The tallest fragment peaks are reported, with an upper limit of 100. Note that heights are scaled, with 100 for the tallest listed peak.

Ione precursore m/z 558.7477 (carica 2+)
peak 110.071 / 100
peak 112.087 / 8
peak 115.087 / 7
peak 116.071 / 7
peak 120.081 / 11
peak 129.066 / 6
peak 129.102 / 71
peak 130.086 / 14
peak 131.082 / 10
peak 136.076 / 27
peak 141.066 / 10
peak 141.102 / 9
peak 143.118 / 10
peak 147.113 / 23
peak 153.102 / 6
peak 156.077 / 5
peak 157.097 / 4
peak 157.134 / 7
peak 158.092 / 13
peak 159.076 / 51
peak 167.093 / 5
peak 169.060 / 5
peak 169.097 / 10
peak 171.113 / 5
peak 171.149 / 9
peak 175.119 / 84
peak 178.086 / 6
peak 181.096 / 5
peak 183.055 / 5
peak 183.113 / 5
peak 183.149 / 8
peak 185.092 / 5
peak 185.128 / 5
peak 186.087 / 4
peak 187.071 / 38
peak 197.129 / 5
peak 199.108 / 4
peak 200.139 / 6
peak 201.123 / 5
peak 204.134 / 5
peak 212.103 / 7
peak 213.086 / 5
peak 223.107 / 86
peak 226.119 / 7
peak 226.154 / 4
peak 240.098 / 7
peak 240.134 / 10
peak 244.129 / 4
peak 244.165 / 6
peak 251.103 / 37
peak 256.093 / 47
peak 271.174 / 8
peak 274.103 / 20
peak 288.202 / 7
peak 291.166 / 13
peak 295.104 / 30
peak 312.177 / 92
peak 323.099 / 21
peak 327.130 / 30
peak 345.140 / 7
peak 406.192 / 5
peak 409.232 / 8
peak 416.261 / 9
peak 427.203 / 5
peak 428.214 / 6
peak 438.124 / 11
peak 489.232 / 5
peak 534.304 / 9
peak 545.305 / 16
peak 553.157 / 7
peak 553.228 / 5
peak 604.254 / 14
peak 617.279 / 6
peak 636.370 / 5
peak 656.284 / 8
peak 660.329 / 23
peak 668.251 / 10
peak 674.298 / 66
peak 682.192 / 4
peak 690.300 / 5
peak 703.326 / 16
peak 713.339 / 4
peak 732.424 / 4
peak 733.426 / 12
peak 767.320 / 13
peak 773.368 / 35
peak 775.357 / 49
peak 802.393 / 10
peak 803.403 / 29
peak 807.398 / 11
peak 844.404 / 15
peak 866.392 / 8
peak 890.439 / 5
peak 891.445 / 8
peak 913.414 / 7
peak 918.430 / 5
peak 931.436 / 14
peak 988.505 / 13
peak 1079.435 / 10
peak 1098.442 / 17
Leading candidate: SYVVDM[+15.9949]DSGK
Reliability: almost certain, 99%
Calculated monoisotopic mass: 1115.4805 Da
Precursor mass error: +0.3 ppm
Share of listed intensity explained: 23%
Bonds covered: 8 of 9
Order not fixed by the main ion series: S1-Y2
Assignments:
y1-H2O	129.102
y1-NH3	130.086
imm(Y)	136.076
y1	147.113
y2	204.134
a2	223.107
b2	251.103
y3	291.166
y4	406.192
y5-CH4SO	489.232
y5	553.228
y6-CH4SO	604.254
y6	668.251
y7-CH4SO	703.326
y7	767.320
y8-CH4SO	802.393
y8	866.392

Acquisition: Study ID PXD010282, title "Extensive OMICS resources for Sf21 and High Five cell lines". Species in the dataset: Spodoptera frugiperda and Trichoplusia ni. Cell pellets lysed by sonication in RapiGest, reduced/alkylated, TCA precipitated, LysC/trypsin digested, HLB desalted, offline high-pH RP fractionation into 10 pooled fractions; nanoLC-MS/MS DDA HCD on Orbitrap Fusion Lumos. Conditions of this sample: strain: Sf21; material: cells; extract: tryptic peptides, high pH reversed-phase prefractionated; method: MaxQuant Andromeda peak list, HCD FTMS. Cleavage enzyme: trypsin. The software merged each recognised isotope cluster into one peak at charge 1.